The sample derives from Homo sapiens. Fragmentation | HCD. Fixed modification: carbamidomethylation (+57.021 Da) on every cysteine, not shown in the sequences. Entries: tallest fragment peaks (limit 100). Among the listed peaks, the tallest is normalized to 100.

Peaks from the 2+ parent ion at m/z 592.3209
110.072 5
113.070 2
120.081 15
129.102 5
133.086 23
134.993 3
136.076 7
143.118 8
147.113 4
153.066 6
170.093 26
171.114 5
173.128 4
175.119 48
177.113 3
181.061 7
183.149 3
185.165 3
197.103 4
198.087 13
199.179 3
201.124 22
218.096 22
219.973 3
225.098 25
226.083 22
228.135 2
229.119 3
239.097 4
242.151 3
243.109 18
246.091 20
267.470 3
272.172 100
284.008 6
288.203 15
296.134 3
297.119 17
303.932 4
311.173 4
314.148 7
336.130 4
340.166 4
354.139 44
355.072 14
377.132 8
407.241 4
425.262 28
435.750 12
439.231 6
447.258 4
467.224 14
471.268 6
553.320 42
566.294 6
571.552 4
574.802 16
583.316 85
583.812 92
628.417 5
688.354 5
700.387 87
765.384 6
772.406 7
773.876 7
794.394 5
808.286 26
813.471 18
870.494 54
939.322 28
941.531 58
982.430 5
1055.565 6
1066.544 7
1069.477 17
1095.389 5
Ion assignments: 175.119 is y1+, 288.203 is y2+, 425.262 is y3+, 553.320 is y4+, 700.387 is y5+, 813.471 is y6+, 407.241 is y6++, 870.494 is y7+, 435.750 is y7++, 941.531 is y8+, 471.268 is y8++, 1055.565 is y9+, 243.109 is b2+, 314.148 is b3+, 225.098 is b2-H2O+, 226.083 is b2-NH3+, 296.134 is b3-H2O+, 297.119 is b3-NH3+, 354.139 is b4-NH3+, 467.224 is b5-NH3+, 583.316 is parent-H2O++, 583.812 is parent-NH3++, 143.118 is int(GL-CO), 171.114 is int(GL), 242.151 is int(AGL), 110.072 is H immonium, 120.081 is F immonium
Best hit: QNAGLFQHLR (near certain, 99%)
Mods: none
Elemental formula: C52H82N18O14
Error: +1.2 ppm
Cleavages seen: 9 of 9